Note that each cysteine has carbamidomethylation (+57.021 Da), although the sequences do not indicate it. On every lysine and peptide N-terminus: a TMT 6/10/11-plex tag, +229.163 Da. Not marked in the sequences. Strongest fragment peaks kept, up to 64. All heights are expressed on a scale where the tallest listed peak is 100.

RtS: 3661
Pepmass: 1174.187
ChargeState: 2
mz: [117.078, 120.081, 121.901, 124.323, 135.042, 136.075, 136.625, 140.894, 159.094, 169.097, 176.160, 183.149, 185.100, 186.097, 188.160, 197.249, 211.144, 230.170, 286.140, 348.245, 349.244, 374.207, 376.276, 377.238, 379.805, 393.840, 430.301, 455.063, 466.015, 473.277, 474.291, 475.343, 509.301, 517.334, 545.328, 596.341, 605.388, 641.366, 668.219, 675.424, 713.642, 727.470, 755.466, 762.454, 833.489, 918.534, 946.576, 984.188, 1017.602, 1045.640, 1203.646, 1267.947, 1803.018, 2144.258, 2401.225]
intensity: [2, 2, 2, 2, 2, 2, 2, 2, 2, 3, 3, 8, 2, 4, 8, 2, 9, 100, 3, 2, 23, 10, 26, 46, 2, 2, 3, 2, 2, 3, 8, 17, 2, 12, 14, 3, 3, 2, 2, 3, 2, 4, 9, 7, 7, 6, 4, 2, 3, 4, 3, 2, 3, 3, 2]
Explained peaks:
| m/z | ion |
|---|---|
| 120.081 | immonium F |
| 136.075 | immonium Y |
| 169.097 | internal-PA |
| 183.149 | internal-PL-CO |
| 211.144 | internal-PL |
| 230.170 | tag ion |
| 286.140 | internal-VGE |
| 349.244 | a1 |
| 374.207 | internal-PLY |
| 376.276 | y1 |
| 377.238 | b1 |
| 473.277 | internal-PLYV |
| 474.291 | b2 |
| 475.343 | y2 |
| 517.334 | a3 |
| 545.328 | b3 |
| 641.366 | internal-PAPLYV |
| 675.424 | y4 |
| 727.470 | a5 |
| 755.466 | b5 |
| 762.454 | y5 |
| 833.489 | y6 |
| 918.534 | b6 |
| 946.576 | y7 |
| 1017.602 | b7 |
| 1045.640 | y8 |
Leading candidate: FPAPLYVGEVVLASAEVK [high]
Modifications: only the fixed ones; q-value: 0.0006; From protein: Hydroxyacyl-thioester dehydratase type 2 (Rpp14, J3QMX0); Location: 104-121; Order not fixed by the main ion series: P4-L5, G8-V10, A15-E16

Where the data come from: Sample from Mus musculus. Muscle cryosections lysed in SDS, filter-aided digestion with trypsin, TMT10plex labelling, IPG-IEF pH 3.7-4.9 peptide fractionation; nanoLC C18 with DMSO/formic acid gradient, Q Exactive data-dependent top-5 HCD. Recorded for this sample: strain: C57BL/6 background; material: tibialis anterior muscle; health: mixed: healthy and Duchenne muscular dystrophy models; multiplexed genotypes: wild type, mdx, mdx52 (3 mice each); fraction: IEF fraction 53. Proteolysis: trypsin. Acquisition details: instrument Q Exactive, fragmentation HCD.